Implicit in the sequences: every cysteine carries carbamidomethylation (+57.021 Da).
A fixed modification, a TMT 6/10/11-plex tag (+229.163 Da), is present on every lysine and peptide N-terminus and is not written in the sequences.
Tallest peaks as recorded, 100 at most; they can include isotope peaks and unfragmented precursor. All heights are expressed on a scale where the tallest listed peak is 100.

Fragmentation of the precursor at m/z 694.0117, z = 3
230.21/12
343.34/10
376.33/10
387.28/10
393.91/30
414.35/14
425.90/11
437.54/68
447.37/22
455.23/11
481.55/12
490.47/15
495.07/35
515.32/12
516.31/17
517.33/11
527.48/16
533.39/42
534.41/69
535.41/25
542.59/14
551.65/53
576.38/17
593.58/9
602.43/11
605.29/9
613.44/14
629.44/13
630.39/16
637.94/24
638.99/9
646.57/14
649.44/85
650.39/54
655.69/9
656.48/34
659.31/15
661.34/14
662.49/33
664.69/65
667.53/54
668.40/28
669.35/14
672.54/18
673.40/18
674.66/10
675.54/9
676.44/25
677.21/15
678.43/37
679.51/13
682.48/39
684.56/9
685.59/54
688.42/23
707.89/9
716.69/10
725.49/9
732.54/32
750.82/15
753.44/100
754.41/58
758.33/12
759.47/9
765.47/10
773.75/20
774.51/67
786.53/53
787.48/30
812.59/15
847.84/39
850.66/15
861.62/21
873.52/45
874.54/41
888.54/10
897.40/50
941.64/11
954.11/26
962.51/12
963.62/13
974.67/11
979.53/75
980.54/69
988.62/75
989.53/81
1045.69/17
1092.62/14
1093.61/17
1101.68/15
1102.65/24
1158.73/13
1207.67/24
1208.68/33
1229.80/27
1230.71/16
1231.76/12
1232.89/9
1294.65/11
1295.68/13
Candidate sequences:
* ESSYGPEIDSHDFVLR | secure, 99%
Calculated monoisotopic mass: 2079.0112 Da
Error: +1.0 ppm
Intensity explained: 43%
Bond coverage: 11 of 15
Protein: CMP-N-acetylneuraminate-beta-galactosamide-alpha-2,3-sialyltransferase 1 (ST3GAL1, Q11201)
Position in protein: 153-168
Measured neutral mass: 2079.013 Da
Residues the ladder does not order: Y4-G5, P6-E7, L15-R16
Peak labels:
  387.28 y3
  534.41 y4
  649.44 y5
  786.53 y6
  393.91 y6++
  873.52 y7
  988.62 y8
  495.07 y8++
  1101.68 y9
  551.65 y9++
  664.69 y11++
  861.62 y15++
  533.39 b3
  753.44 b5
  979.53 b7
  1092.62 b8
  1207.67 b9
  1294.65 b10
  716.69 b11++
  847.84 b13++
  897.40 b14++
  515.32 b3-H2O
  678.43 b4-H2O
  688.42 parent-H2O+++
  535.41 y4 13C
  679.51 b4-H2O 13C
  754.41 b5 13C
  787.48 y6 13C

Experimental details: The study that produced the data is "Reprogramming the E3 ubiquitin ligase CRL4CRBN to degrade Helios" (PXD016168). Taxon: Homo sapiens. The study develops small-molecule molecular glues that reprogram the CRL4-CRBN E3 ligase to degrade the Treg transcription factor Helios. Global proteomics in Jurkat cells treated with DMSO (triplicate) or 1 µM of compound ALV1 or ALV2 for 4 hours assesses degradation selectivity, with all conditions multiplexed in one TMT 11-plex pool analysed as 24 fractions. Recorded for this sample: run type: fraction series; strain: Jurkat; material: cells; health: T-cell acute lymphoblastic leukemia cell line; time: 4 hours; tmt channels: vehicle (DMSO) x3, ALV1 1 µM, ALV2 1 µM; fraction: 12. Digestion of the proteins employed trypsin. Recorded with CID fragmentation (instrument: Orbitrap Fusion Lumos). Expect fragment mass errors of up to 0.5 m/z.